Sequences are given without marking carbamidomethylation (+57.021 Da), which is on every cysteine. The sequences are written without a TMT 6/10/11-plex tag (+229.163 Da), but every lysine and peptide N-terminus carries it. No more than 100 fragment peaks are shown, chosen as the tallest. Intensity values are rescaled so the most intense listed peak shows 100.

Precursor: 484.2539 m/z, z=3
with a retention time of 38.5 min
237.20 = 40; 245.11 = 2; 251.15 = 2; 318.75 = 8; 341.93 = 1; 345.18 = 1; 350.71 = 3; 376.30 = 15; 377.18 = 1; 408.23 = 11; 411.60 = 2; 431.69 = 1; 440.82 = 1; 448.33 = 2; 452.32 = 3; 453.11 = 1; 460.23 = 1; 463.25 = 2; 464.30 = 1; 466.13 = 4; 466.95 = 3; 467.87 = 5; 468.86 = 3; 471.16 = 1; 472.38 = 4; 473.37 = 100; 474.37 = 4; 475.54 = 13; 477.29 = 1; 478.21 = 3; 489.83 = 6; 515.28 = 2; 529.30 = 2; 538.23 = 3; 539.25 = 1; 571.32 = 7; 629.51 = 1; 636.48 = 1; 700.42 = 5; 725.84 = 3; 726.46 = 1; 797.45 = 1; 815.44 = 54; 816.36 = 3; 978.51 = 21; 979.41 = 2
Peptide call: DPEEDYPK
Estimated confidence: high, 99%
PTMs: only the fixed ones; Formula: C59[13C]8H101N11[15N]2O22; Monoisotopic mass: 1449.7393 Da; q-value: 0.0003; Taxon: Homo sapiens; Residues whose order the peaks leave open: D1-E3
Interpreted peaks:
- 237.20: y2²⁺
- 318.75: y3²⁺
- 350.71: b4²⁺
- 376.30: y1
- 377.18: y1 13C
- 408.23: b5²⁺
- 473.37: y2
- 474.37: y2 13C
- 489.83: b6²⁺
- 538.23: b7²⁺
- 571.32: b3
- 700.42: b4
- 815.44: b5
- 816.36: b5 13C
- 978.51: b6
- 979.41: b6 13C

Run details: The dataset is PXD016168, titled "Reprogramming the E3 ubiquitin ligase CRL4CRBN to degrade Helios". Sample source (organism): Homo sapiens. Sample conditions: run type: fraction series; strain: Jurkat; material: cells; health: T-cell acute lymphoblastic leukemia cell line; time: 4 hours; tmt channels: vehicle (DMSO) x3, ALV1 1 µM, ALV2 1 µM; fraction: 13. The proteins were cleaved with trypsin. Instrument: Orbitrap Fusion Lumos, CID. Fragments were measured at unit resolution, so match them within 0.5 m/z.